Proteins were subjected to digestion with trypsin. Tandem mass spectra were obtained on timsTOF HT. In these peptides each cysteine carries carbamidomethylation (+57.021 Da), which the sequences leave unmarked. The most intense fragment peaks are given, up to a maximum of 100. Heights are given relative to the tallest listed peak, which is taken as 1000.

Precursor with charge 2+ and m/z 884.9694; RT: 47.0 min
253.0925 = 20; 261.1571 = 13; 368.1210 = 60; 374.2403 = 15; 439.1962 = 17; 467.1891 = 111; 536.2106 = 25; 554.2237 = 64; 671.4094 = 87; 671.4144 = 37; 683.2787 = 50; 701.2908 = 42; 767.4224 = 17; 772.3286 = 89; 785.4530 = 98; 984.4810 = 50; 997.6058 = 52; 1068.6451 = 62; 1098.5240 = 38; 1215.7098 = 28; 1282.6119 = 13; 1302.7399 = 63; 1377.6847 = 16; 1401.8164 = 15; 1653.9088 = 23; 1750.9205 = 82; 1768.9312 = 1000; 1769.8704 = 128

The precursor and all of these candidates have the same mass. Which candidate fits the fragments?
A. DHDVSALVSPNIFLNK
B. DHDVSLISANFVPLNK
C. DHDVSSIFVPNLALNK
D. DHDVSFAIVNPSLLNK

DHDVSFAIVNPSLLNK, option D. Compare the matched b and y ions: 10 for A, 10 for B, 10 for C and 19 for D.

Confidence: secure
Interpreted peaks: prec (1768.9312), b(4) (467.1891), y(7) (785.4530), b(7) (772.3286), y(6) (671.4094), b(5) (554.2237), y(12) (1302.7399), y(10) (1068.6451), b(3) (368.1210), y(9) (997.6058), b(9) (984.4810), b(6)-H2O (683.2787), b(6) (701.2908), b(10) (1098.5240), y(11) (1215.7098), b(5)-H2O (536.2106), y(15) (1653.9088), b(2) (253.0925), a(4) (439.1962), b(13)-H2O (1377.6847), y(3) (374.2403), y(13) (1401.8164), b(12) (1282.6119), y(2) (261.1571)